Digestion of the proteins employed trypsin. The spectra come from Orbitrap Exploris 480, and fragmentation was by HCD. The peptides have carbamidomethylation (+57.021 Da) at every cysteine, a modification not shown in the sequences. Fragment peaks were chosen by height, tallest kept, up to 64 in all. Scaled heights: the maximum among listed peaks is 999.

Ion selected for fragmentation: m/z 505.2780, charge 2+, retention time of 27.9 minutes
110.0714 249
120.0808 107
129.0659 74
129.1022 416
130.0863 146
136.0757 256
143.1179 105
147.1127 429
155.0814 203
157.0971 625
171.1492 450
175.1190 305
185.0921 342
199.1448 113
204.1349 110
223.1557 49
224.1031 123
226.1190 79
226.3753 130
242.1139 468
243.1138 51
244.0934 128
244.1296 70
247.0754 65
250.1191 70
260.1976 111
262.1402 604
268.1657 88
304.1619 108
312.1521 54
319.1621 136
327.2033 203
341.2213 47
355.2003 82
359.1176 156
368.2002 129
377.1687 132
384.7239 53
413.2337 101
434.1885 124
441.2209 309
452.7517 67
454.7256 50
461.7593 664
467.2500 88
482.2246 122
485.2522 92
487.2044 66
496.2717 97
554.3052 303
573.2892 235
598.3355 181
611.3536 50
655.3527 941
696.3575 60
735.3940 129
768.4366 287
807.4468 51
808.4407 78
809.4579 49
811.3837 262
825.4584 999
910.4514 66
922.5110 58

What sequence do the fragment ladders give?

The precursor is at m/z 505.2780, its charge is 2+, and its neutral mass is 1008.541 Da.

Stepping through the y ions from the C-terminus, beginning from water plus a proton (19.018):
y1 175.1190: +156.1012 = R
y2 304.1619: +129.0429 = E
y3 441.2209: +137.0590 = H
y4 554.3052: +113.0843 = L/I
y5 655.3527: +101.0475 = T
y6 768.4366: +113.0839 = L/I
y7 825.4584: +57.0218 = G
y8 922.5110: +97.0526 = P
How far from the last y ion to MH+? 87.04 = S

b series, N-terminal end first, starting from the mass of a proton (1.007):
b2 185.0921: +184.0848 = a gap that could be P + S
b3 242.1139: +57.0218 = G
b4 355.2003: +113.0864 = L/I

matched_peptide = SPGLTIHER; calculated_mass = 1008.535 Da. Telling L from I takes more than these masses.

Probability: 0.99
Annotation:
mz,ion
110.0714,immonium H
155.0814,int PG
157.0971,a2
175.1190,y1
185.0921,b2
224.1031,b3-H2O
242.1139,b3
268.1657,int PGL
304.1619,y2
327.2033,a4
355.2003,b4
384.7239,y6++
413.2337,y7++
441.2209,y3
452.7517,y8-H2O++
461.7593,y8++
496.2717,precursor-H2O++
554.3052,y4
655.3527,y5
768.4366,y6
807.4468,y7-H2O
825.4584,y7
922.5110,y8